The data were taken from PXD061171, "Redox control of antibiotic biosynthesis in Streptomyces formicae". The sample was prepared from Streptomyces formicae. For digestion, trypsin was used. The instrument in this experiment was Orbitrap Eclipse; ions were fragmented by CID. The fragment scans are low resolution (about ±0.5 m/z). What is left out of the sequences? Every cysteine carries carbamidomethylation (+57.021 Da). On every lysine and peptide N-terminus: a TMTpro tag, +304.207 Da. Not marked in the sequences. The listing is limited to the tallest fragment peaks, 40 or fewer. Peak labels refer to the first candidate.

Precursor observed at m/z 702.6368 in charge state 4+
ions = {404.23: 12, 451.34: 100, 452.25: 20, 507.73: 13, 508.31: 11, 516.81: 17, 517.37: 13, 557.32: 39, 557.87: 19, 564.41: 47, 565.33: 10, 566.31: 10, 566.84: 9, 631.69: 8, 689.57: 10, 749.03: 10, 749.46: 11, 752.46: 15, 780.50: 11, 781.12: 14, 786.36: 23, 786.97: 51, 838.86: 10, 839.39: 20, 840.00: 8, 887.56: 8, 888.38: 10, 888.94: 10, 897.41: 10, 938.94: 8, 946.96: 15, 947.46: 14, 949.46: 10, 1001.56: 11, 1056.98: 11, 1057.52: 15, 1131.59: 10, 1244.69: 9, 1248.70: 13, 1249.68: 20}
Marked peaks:
404.23 b1
451.34 y1
452.25 y1 13C
557.32 y7²⁺
564.41 y2
565.33 y2 13C
689.57 b4
752.46 y4
838.86 y13²⁺ or b14-H2O²⁺
888.38 y14²⁺ or b15-H2O²⁺
897.41 b15²⁺ or y5-H2O
938.94 y15²⁺
946.96 b16²⁺
1057.52 b18²⁺
1131.59 b8
Plausible peptides:
  VTALNQTVNYGGGDVVYGMIK | very strong
Modified residues: only the fixed ones | Molecular formula: C113[13C]14H205N27[15N]4O37S | Theoretical neutral mass: 2806.5184 Da | Error: -0.1 ppm | Share of listed intensity explained: 48% | Bond coverage: 10 of 20 | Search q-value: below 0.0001 | Protein match: Serine protease (KY5_1625c, A0A291Q580) | Neutral mass: 2806.518 Da | Order not shown by the fragments: T2-L4, N5-Q6, T7-V8, N9-D14